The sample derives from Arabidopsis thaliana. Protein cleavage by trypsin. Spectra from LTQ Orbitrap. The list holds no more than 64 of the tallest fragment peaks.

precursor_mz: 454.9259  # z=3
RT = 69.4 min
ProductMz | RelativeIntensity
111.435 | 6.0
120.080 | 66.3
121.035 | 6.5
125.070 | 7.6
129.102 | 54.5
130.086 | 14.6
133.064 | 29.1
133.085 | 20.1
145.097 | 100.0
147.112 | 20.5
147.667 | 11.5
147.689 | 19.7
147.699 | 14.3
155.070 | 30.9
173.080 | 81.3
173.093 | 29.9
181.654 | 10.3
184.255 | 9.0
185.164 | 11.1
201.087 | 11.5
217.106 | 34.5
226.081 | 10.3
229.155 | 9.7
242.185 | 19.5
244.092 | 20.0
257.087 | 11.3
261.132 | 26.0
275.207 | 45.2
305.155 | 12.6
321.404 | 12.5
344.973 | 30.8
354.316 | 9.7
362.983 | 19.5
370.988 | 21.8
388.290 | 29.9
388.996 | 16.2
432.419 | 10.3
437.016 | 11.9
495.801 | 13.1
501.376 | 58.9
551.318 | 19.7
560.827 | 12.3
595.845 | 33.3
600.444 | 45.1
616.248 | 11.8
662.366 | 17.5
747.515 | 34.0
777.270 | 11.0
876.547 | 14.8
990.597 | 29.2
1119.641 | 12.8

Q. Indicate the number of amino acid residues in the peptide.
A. Peptide length = 12 residues.

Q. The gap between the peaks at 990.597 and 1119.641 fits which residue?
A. Peak-to-peak difference 129.044; matches glutamate (E), residue mass 129.043.

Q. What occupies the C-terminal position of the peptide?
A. That is lysine (K).

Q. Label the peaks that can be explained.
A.
- 147.11: y1
- 275.21: y2
- 388.29: y3
- 501.38: y4
- 600.44: y5
- 747.52: y6
- 876.55: y7
- 990.60: y8
- 495.80: y8^2
- 1119.64: y9
- 595.85: y10^2
- 173.09: b2
- 616.25: b6
- 129.10: y1-18
- 130.09: y1-17
- 551.32: y9-18^2
- 145.10: a2
- 201.09: int. AE
- 226.08: int. EN-18
- 242.19: int. LK
- 244.09: int. EN
- 120.08: Imm-F

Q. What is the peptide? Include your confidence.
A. TAAENEFVLLKK
Confidence in the match: secure

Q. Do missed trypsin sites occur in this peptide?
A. The chain stayed uncut after K11, which makes 1.

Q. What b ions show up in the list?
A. b2 and b6.